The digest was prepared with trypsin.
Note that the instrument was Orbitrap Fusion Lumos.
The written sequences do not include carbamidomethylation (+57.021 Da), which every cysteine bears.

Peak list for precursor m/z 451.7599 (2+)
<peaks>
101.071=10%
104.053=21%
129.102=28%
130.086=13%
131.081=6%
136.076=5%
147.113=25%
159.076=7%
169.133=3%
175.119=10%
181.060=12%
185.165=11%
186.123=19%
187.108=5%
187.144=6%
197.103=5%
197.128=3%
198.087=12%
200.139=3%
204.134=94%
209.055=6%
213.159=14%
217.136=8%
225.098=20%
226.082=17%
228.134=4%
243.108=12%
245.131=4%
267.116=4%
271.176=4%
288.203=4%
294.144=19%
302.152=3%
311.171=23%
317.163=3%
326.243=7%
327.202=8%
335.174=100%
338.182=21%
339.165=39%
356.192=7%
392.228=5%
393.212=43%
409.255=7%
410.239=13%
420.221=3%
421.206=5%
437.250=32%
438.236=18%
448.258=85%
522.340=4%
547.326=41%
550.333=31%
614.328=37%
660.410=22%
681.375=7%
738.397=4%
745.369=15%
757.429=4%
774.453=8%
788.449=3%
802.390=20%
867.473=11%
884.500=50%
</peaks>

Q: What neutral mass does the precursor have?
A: Using (m/z − 1.00728) × 2, the mass is 901.505 Da.

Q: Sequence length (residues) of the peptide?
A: The peptide is 8 residues long.

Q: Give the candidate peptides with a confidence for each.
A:
1. QNLVIMGK, 0.99

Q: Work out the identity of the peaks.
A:
  101.071 a1
  104.053 immonium M
  129.102 y1-H2O
  130.086 y1-NH3
  147.113 y1
  185.165 internal-LV-CO
  186.123 y2-H2O
  187.108 y2-NH3
  200.139 internal-NL-CO
  204.134 y2
  213.159 internal-LV
  217.136 internal-IM-CO
  225.098 b2-H2O
  226.082 b2-NH3
  228.134 internal-NL
  243.108 b2
  245.131 internal-IM
  302.152 internal-IMG
  317.163 y3-H2O
  326.243 internal-LVI
  327.202 internal-NLV
  335.174 y3
  338.182 b3-H2O
  339.165 b3-NH3
  356.192 b3
  437.250 b4-H2O
  438.236 b4-NH3
  448.258 y4
  547.326 y5
  550.333 b5-H2O
  660.410 y6
  681.375 b6-H2O
  738.397 b7-H2O
  757.429 y7-NH3
  774.453 y7

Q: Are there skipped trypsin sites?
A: None present.